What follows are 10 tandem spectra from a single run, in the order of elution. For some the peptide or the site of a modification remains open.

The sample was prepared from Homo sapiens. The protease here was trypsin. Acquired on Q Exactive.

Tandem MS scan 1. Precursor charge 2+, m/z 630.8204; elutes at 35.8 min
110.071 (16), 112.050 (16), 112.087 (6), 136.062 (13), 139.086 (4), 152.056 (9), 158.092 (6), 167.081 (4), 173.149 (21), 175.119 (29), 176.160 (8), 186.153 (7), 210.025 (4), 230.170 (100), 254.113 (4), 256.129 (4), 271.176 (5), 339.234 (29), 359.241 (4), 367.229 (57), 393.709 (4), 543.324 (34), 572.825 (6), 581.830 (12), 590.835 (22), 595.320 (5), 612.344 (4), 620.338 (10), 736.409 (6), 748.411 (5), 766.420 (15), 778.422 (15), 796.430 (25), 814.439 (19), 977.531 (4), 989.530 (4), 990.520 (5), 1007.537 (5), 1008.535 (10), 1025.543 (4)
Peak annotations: immonium H 110.071, immonium R-NH3 112.087, y1-NH3 158.092, y1 175.119, whole tag 230.170, PSA internal 256.129, y2-NH3 271.176, a1 339.234, y3 359.241, b1 367.229, y5 543.324, precursor-H3PO4^2 581.830, y6-H3PO4 612.344, b4-H3PO4 620.338, y8-H3PO4 796.430
Likeliest peptide: [TMT6plex]-HPSS[Phospho]PSALR
Estimated confidence: 90%
Not ruled out: [TMT6plex]-HPS[Phospho]SPSALR [10%]
Calculated mass: 1259.6226 Da

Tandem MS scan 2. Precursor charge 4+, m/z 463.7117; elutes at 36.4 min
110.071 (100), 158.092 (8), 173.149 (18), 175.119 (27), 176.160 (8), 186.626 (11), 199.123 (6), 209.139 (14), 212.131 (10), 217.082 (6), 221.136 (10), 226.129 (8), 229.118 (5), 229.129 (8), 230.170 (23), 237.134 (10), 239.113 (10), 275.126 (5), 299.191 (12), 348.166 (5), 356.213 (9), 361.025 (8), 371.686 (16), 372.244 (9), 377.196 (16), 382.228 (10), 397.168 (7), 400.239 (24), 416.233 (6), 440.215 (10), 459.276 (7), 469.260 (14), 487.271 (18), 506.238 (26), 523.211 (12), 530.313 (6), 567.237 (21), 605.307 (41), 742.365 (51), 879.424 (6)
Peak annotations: immonium H 110.071, y1-NH3 158.092, y1 175.119, HV-CO internal 209.139, TD internal 217.082, VE internal 229.118, y2-NH3 229.129, whole tag 230.170, HV internal 237.134, TH internal 239.113, HH internal 275.126, y6^2 371.686, y3 377.196, b1 397.168, b2-H3PO4 400.239, y7^2 440.215, b3-H3PO4 487.271, y4 506.238, b3-H2O 567.237, y5 605.307, y6 742.365, y7 879.424
Likeliest peptide: [TMT6plex]-S[Phospho]TSATDTHHVEMAR
Estimated confidence: 95%
Calculated mass: 1850.8185 Da

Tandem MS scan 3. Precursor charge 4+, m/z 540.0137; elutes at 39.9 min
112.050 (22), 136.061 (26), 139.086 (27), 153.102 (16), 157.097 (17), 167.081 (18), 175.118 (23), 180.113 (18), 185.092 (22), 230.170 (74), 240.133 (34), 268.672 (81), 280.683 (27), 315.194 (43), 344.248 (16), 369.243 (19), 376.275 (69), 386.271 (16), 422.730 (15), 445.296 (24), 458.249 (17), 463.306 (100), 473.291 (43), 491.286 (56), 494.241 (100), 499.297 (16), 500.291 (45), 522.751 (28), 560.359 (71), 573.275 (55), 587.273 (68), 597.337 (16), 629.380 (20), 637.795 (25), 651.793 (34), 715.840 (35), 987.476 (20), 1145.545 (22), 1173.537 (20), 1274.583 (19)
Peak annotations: no assignments
Likeliest peptide: unidentified

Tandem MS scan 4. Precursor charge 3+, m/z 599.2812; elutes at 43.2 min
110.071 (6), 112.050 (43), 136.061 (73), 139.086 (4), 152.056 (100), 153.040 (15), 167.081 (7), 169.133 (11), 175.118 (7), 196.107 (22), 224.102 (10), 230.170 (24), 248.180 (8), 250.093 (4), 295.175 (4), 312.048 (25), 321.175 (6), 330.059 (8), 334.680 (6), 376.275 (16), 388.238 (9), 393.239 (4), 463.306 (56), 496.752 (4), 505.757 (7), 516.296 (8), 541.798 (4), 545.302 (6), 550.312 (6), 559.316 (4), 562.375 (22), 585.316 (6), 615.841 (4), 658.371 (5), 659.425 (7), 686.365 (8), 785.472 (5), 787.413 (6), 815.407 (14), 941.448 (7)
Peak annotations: whole tag 230.170, y1 376.275, b2 388.238, y6-H3PO4^2 393.239, y2 463.306, b3 516.296, y3 562.375, b4-H3PO4 585.316, y4 659.425, b5-H3PO4 686.365, y6-H3PO4 785.472, b6-H3PO4 815.407
Likeliest peptide: [TMT6plex]-GTQS[Phospho]TEGS[Phospho]PVSK[TMT6plex]
Estimated confidence: 80%
Not ruled out: [TMT6plex]-GTQST[Phospho]EGS[Phospho]PVSK[TMT6plex] [20%]

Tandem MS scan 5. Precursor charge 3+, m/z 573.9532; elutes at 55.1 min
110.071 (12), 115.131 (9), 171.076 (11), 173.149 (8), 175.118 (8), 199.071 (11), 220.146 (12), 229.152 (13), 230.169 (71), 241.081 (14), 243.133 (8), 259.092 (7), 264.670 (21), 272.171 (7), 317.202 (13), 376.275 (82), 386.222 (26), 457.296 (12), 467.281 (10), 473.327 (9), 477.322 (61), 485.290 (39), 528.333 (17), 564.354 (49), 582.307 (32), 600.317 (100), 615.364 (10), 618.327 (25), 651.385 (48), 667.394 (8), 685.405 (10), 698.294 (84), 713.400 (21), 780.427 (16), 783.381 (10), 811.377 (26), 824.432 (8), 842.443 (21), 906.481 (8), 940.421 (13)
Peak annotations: whole tag 230.169, EE-H2O internal 241.081, LE internal 243.133, EE internal 259.092, b1 317.202, y1 376.275, b2-H3PO4 386.222, y2 477.322, b3-H3PO4 485.290, y3 564.354, b4-H3PO4 600.317, y4 651.385, b4 698.294, b5-H3PO4 713.400, y5 780.427, a5 783.381, b5 811.377, b6-H3PO4 842.443, b6 940.421
Likeliest peptide: [TMT6plex]-SS[Phospho]VDLEESSTK[TMT6plex]
Estimated confidence: 98%
Calculated mass: 1718.8381 Da
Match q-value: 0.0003

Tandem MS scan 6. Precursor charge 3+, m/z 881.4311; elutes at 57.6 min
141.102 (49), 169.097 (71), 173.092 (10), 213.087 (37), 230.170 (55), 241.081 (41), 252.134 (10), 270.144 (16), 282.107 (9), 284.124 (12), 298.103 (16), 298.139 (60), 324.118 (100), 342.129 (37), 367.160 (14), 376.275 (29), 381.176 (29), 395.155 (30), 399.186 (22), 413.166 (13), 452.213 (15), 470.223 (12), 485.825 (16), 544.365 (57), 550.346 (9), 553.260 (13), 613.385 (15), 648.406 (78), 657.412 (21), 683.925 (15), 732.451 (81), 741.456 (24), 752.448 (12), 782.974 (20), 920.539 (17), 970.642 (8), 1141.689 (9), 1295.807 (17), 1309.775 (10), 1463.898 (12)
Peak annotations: whole tag 230.170, b2-H3PO4 241.081, TAP-H2O internal 252.134, TAP internal 270.144, PAE internal 298.139, b3-H3PO4 342.129, y1 376.275, ETAP internal 399.186, b4-H3PO4 413.166, PAETA internal 470.223, y5-H3PO4^2 485.825, y3 544.365, y6-H3PO4^2 550.346, y4-H3PO4 613.385, y8-H3PO4^2 648.406, y9-H3PO4^2 683.925, y10-H3PO4^2 732.451, y11-H3PO4^2 782.974, y5-H3PO4 970.642, y8-H3PO4 1295.807, y10-H3PO4 1463.898
Likeliest peptide: [Acetyl]-S[Phospho]ETAPAETATPAPVEK[TMT6plex]S[Phospho]PAK[TMT6plex]
Estimated confidence: 50%
Not ruled out: [Acetyl]-SET[Phospho]APAETATPAPVEK[TMT6plex]S[Phospho]PAK[TMT6plex] [25%]; [Acetyl]-SETAPAET[Phospho]ATPAPVEK[TMT6plex]S[Phospho]PAK[TMT6plex] [20%]

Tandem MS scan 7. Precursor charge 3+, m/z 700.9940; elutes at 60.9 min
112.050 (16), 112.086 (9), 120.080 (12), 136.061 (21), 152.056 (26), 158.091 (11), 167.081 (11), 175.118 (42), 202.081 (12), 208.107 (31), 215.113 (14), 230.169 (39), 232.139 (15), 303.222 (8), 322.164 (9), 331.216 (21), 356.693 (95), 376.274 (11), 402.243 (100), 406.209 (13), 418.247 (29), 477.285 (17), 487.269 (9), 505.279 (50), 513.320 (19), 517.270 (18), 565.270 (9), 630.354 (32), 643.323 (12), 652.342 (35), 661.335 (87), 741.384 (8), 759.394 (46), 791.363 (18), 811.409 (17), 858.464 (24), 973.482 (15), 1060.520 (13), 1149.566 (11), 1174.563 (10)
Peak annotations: immonium R-NH3 112.086, y1-NH3 158.091, y1 175.118, NS internal 202.081, y2-NH3 215.113, whole tag 230.169, y2 232.139, a1 303.222, b1 331.216, y4 402.243, b2 418.247, a3 477.285, b3-H2O 487.269, b3 505.279, y5 517.270, y6 630.354, b5-H3PO4 661.335, y7-H2O 741.384, y7 759.394, y8 858.464, y9 973.482, y10 1060.520, y11 1174.563
Likeliest peptide: [TMT6plex]-TSSSS[Phospho]PANSDVEIDGIGR
Estimated confidence: 70%
Not ruled out: [TMT6plex]-TSSS[Phospho]SPANSDVEIDGIGR [25%]

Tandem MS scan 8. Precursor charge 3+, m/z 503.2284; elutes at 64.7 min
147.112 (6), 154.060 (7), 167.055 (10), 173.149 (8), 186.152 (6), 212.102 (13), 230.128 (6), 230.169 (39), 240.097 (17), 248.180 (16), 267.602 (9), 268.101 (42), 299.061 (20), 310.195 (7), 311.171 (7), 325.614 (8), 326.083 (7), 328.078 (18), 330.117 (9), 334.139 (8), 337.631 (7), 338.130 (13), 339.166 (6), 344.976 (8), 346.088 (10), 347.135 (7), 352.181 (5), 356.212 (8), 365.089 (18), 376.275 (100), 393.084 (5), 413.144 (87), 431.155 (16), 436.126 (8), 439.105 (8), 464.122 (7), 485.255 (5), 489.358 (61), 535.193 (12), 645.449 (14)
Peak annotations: no assignments
Likeliest peptide: unknown

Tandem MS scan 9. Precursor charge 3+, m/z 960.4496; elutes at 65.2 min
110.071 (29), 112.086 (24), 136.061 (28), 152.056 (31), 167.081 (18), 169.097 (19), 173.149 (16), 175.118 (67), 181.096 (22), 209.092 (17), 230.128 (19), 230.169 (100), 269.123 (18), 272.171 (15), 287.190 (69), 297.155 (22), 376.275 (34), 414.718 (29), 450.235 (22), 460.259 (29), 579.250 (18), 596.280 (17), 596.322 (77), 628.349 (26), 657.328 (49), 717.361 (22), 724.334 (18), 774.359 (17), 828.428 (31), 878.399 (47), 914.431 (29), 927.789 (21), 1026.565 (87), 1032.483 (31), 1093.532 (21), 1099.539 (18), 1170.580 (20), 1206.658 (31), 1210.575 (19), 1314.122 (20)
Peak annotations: immonium R-NH3 112.086, y1 175.118, whole tag 230.169, b1 287.190, b4 596.322, y9 717.361, b14-H3PO4^2 878.399, precursor-H3PO4^3 927.789, y12 1026.565, b8 1032.483, y22-H3PO4^2 1093.532, y14-H3PO4 1206.658
Likeliest peptide: [TMT6plex]-GPPDFSSDEEREPT[Phospho]PVLGSGAAAAGR
Estimated confidence: 90%
Calculated mass: 2878.3337 Da

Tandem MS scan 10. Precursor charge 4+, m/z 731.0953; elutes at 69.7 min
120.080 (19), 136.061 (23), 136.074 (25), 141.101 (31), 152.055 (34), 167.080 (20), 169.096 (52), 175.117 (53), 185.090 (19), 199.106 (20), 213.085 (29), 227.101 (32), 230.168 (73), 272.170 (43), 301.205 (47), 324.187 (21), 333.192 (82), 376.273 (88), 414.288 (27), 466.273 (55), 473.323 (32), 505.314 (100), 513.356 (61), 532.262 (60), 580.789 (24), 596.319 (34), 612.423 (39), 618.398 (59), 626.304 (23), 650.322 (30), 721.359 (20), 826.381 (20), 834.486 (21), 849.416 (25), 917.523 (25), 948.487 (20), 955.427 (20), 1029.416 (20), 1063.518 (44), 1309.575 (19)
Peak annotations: y1 175.117, whole tag 230.168, y2 272.170, b1 301.205, y4 466.273, b4-H3PO4 596.319, y5 626.304, y7 826.381, b8-H3PO4 948.487, y8 955.427, b9-H3PO4 1063.518, y12 1309.575
Likeliest peptide: [TMT6plex]-APES[Phospho]PPSADPALVAGPAEEAEC[Carbamidomethyl]PPPR
Estimated confidence: 85%
Not ruled out: anything else [15%]
Calculated mass: 2920.3517 Da
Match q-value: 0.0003